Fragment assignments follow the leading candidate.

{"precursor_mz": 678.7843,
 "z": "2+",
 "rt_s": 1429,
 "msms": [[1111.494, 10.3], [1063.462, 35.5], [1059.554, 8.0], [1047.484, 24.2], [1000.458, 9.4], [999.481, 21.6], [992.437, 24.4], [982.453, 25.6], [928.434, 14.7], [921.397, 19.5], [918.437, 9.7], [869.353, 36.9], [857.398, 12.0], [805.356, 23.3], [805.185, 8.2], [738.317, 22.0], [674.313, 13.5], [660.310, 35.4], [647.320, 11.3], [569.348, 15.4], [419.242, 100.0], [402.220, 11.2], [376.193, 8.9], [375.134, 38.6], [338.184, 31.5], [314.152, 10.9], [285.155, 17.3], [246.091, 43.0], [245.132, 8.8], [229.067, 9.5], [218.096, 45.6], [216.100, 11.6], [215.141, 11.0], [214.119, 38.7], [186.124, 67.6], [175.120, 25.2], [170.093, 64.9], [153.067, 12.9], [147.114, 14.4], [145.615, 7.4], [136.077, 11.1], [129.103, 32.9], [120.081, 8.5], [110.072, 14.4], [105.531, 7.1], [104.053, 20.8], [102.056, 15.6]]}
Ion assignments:
| m/z | ion |
|---|---|
| 218.096 | a2 |
| 246.091 | b2 |
| 375.134 | b3 |
| 869.353 | y7 |
| 129.103 | y1-H2O |
| 982.453 | y8 |
| 1047.484 | y9-CH4SO |
| 805.356 | y7-CH4SO |
| 738.317 | y6 |
| 104.053 | imm M |
| 102.056 | imm E |
| 147.114 | y1 |
| 674.313 | y6-CH4SO |
| 1111.494 | y9 |
| 918.437 | y8-CH4SO |
| 229.067 | b2-NH3 |
Putative peptide: NMEIMNTM(+15.99)NDK
ID confidence: high, 95%
Other contenders: none
Mods: oxidation on M8; Formula: C52H89N15O21S3; Precursor mass error: +1.5 ppm; Bond coverage: 5 of 10; Protein match: Small ribosomal subunit protein uS3m (VAR1, P02381); Taxon: Saccharomyces cerevisiae; Order taken from the database: N1-M2, N6-D10

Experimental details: The sample was prepared from Saccharomyces cerevisiae. Sample details: material: mitochondria; genotype: wild type; method: Orbitrap Exploris 480, DDA positive mode. Proteins were proteolysed with trypsin. Dissociation method: HCD.